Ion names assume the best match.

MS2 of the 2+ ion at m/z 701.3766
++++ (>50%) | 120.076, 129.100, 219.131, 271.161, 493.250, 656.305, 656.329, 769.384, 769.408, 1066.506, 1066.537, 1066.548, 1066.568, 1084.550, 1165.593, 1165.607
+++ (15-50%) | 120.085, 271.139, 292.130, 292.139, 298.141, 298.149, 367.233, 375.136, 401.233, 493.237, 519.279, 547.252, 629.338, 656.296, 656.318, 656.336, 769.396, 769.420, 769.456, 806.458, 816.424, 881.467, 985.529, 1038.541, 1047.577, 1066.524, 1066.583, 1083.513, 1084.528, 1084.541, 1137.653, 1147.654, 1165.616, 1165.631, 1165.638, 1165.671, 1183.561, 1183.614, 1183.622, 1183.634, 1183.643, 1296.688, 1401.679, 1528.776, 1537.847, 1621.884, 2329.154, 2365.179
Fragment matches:
y2 219.131
b5 493.250
b6 656.318
b7 769.396
b10-H2O 1066.537
b10 1084.541
b11-H2O 1165.593
b11 1183.614
b12 1296.688
Putative peptide: HAGVQYILDSVIS
Match confidence: very high
Error: +6.2 ppm
Explained intensity: 17%
Bond coverage: 6 of 12
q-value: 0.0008
Protein's organism: Homo sapiens
Neutral mass: 1400.739 Da
Stretches of unproven order: H1-Q5, L8-S10

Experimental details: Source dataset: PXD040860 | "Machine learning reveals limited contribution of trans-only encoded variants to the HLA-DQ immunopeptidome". Taxonomy: Homo sapiens. Sample details: run type: fraction series; strain: IHW09063; material: HLA-homozygous B lymphoblastoid cells; medium: RPMI with 15% fetal bovine serum and sodium pyruvate; extract: HLA-DQ-bound peptides (SPVL3 antibody affinity eluate); fraction: RP-HPLC fraction 25. These are peptides measured without any protease digest. Acquisition instrument: TripleTOF 5600.